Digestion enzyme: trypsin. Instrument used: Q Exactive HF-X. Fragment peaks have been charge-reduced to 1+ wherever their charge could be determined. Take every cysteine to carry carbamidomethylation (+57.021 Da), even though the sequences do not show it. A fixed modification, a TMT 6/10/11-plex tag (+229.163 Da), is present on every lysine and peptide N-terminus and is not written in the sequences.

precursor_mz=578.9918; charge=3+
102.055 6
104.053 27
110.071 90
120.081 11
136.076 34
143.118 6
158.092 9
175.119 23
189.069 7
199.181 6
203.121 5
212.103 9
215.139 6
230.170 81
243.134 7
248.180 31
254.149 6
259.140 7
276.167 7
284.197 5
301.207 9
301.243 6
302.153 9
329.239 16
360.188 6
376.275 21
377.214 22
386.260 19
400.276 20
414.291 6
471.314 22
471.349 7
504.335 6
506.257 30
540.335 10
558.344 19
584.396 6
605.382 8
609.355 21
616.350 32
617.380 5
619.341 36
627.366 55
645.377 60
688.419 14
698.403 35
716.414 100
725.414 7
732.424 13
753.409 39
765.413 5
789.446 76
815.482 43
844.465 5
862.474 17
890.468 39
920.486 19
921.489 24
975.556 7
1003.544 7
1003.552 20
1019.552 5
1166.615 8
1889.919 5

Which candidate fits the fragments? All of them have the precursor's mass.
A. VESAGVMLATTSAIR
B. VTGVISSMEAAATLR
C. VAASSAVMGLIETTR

C, i.e. VAASSAVMGLIETTR.

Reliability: high, 99%
Fragment matches: 175.119 = y1; 276.167 = y2; 377.214 = y3; 506.257 = y4; 619.341 = y5; 732.424 = y6; 789.446 = y7; 920.486 = y8; 1019.552 = y9; 329.239 = b1; 400.276 = b2; 471.314 = b3; 558.344 = b4; 645.377 = b5; 716.414 = b6; 815.482 = b7; 1003.544 = b9; 158.092 = y1-NH3; 259.140 = y2-NH3; 360.188 = y3-NH3; 540.335 = b4-H2O; 627.366 = b5-H2O; 698.403 = b6-H2O; 301.243 = a1; 617.380 = a5; 688.419 = a6; 189.069 = internal MG; 215.139 = internal IE-CO; 243.134 = internal IE; 284.197 = internal GLI; 302.153 = internal AVM; 102.055 = E immonium; 104.053 = M immonium; 230.170 = tag ion